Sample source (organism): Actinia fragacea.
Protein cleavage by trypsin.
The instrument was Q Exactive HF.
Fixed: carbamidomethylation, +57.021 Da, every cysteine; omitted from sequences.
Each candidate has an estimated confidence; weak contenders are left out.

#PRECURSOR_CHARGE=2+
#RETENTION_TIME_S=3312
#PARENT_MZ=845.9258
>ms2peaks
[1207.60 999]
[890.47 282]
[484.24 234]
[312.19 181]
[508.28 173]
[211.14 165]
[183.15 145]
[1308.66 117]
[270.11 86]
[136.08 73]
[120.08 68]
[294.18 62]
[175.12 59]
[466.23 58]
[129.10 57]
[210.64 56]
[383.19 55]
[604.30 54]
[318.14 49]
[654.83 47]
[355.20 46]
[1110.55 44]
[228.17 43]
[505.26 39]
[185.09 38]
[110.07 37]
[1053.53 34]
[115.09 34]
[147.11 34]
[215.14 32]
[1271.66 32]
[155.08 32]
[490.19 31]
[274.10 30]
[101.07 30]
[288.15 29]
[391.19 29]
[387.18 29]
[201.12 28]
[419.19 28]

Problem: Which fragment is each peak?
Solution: 136.08 -> immonium Y, 155.08 -> internal-PG, 175.12 -> y1, 183.15 -> internal-PL-CO, 211.14 -> internal-PL, 215.14 -> internal-LT, 270.11 -> b3, 294.18 -> internal-PLT-H2O, 312.19 -> internal-PLT, 318.14 -> internal-PGY, 355.20 -> a4, 383.19 -> b4, 419.19 -> internal-TPGY, 466.23 -> b5-H2O, 484.24 -> b5, 508.28 -> y4, 604.30 -> y11^2, 654.83 -> y12^2, 890.47 -> y8, 1053.53 -> y9, 1110.55 -> y10, 1207.60 -> y11, 1308.66 -> y12

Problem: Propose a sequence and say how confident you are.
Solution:
  GDPLTPGYPAVDGIYR | secure, 99%

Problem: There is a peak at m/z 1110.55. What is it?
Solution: The peak at m/z 1110.55 is the ion y10, which here means the last 10 residues (GYPAVDGIYR), charge 1+.

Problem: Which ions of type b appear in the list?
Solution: b3, b4 and b5.

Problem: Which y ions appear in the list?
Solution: y1, y4, y8, y9, y10, y11 and y12.

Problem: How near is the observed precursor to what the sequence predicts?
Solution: The theoretical m/z is 845.9254, which gives an error of +0.5 ppm.